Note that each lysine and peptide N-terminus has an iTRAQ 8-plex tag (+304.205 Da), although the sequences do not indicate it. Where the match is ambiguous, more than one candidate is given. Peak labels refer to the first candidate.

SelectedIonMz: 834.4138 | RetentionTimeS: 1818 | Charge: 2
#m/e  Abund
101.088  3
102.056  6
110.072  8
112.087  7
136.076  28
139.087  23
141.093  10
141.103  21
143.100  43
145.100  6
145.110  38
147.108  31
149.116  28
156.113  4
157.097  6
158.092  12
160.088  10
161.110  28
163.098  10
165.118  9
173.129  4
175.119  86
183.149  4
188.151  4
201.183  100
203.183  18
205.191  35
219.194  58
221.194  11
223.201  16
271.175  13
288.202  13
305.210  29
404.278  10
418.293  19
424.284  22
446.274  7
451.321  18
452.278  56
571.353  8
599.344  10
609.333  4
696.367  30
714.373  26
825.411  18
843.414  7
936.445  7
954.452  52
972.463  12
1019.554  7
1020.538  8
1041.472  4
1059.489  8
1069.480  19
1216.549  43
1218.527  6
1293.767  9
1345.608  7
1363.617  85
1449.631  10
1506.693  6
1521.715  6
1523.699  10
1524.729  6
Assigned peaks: 102.056 (immonium E) | 112.087 (immonium R-NH3) | 136.076 (immonium Y) | 158.092 (y1-NH3) | 175.119 (y1) | 271.175 (y2-NH3) | 288.202 (y2) | 305.210 (tag ion) | 424.284 (a1) | 446.274 (y4) | 452.278 (b1) | 571.353 (a2) | 599.344 (b2) | 609.333 (y5) | 696.367 (y6) | 714.373 (b3) | 825.411 (y7) | 843.414 (b4) | 936.445 (y8-H2O) | 954.452 (y8) | 972.463 (b5) | 1041.472 (b6-H2O) | 1059.489 (b6) | 1069.480 (y9) | 1216.549 (y10)
Ranking:
1. FFDEESYSALR, probability 99%
Mods: only the fixed ones
Molecular formula: C69[13C]7H110N17[15N]O24
Calculated mass: 1666.8146 Da
Cleavages seen: 9 of 10
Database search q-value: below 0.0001

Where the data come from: In terms of species, the sample is from Acanthochromis polyacanthus. The sample: material: whole brain; time: juvenile, 5 weeks old; extract: protein, tryptic peptides, SCX fractionated; mixed channels: control and elevated CO2 (short-term, long-term, inter-generational) for sensitive and tolerant parental phenotypes. Cleaved with trypsin. The data come from Q Exactive HF.